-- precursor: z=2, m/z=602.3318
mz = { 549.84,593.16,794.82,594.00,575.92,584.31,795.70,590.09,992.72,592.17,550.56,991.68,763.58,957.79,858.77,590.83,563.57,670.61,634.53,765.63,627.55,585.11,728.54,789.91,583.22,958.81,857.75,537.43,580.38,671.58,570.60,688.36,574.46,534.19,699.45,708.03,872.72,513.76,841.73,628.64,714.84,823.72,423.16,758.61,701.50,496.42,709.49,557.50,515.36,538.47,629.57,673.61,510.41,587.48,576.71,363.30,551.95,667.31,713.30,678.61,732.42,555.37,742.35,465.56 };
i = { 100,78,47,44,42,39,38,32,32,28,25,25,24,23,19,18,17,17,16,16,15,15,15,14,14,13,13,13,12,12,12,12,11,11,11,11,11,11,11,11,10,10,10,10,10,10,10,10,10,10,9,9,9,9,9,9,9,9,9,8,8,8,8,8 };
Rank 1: LVDLEASLSTR
Estimated confidence: 98%
Modifications: none
Chemical formula: C51H90N14O19
Monoisotopic mass: 1202.6507 Da
Bonds covered: 6 of 10
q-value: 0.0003
Taxon: Selaginella moellendorffii
Precursor neutral mass: 1202.649 Da
Residues whose order the peaks leave open: L1-V2, D3-L4, S9-R11
Labelled peaks: 363.30 y3, 563.57 y5, 634.53 y6, 763.58 y7, 991.68 y9, 496.42 y9^2, 728.54 b7, 593.16 parent-H2O^2

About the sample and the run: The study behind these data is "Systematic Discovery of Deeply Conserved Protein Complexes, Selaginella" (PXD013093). Species sampled: Selaginella moellendorffii. Recorded for this sample: run type: fraction series; material: green tissue; extract: native protein extract, size exclusion chromatography; fraction: SEC fraction 05. Proteolysis: trypsin. Instrument: Orbitrap Fusion Lumos. Low-resolution MS/MS; allow 0.5 m/z on fragment masses.